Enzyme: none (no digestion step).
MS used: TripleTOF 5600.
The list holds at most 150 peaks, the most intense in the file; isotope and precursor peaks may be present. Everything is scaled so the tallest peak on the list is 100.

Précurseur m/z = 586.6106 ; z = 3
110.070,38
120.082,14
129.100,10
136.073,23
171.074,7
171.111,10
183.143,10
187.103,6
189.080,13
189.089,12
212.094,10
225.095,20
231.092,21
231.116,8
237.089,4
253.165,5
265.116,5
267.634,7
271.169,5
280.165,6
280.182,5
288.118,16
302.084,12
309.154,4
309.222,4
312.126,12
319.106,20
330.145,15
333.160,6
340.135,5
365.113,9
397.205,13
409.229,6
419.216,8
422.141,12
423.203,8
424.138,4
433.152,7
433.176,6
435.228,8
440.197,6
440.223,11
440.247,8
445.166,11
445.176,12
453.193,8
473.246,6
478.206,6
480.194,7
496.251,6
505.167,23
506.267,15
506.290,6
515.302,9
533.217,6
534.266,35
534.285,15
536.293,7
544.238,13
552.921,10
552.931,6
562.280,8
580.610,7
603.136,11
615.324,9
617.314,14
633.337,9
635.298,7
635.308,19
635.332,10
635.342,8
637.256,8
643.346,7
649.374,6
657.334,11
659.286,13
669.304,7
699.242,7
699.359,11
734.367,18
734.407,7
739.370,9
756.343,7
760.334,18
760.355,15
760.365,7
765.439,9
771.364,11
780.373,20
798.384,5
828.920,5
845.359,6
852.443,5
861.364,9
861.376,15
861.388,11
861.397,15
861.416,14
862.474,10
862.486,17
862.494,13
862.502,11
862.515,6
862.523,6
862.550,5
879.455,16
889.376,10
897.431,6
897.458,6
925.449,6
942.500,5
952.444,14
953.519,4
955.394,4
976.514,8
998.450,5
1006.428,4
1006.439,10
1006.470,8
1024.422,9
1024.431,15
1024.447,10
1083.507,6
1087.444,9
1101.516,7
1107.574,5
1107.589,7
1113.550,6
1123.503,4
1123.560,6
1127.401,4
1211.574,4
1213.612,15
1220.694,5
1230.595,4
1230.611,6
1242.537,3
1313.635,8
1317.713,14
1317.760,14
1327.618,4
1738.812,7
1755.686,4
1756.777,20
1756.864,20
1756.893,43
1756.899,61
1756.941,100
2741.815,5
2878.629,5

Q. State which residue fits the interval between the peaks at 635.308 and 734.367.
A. The gap comes to 99.059. The residue that fits is valine (V), residue mass 99.068.

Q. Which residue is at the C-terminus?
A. It is serine (S).

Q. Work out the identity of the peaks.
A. 330.145 = y3 +HSS; 445.166 = y4 +D; 544.238 = y5 +V; 657.334 = y6 +L; 760.334 = y7 +C; 861.376 = y8 +T; 1024.447 = y9 +Y; 1123.503 = y10 +V; 562.280 = y10^2; 659.286 = y12^2 +GH; 780.373 = y14^2 +EL; 828.920 = y15^2 +P; 552.931 = y15^3; 635.308 = b6; 734.367 = b7 +V; 897.458 = b8 +Y; 1101.516 = b10 +TC; 1313.635 = b12 +LV; 312.126 = y3-H2O; 1006.439 = y9-H2O; 1242.537 = y11-H2O; 771.364 = y14-H2O^2; 617.314 = b6-H2O; 309.154 = b6-H2O^2; 879.455 = b8-H2O; 440.223 = b8-H2O^2; 1083.507 = b10-H2O; 171.111 = a2; 580.610 = parent-H2O^3; 397.205 = internal PELG; 534.266 = internal PELGH; 633.337 = internal PELGHV; 110.070 = imm(H); 136.073 = imm(Y)

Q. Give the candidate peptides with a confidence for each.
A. TPELGHVYTCLVDHSS, probability 0.99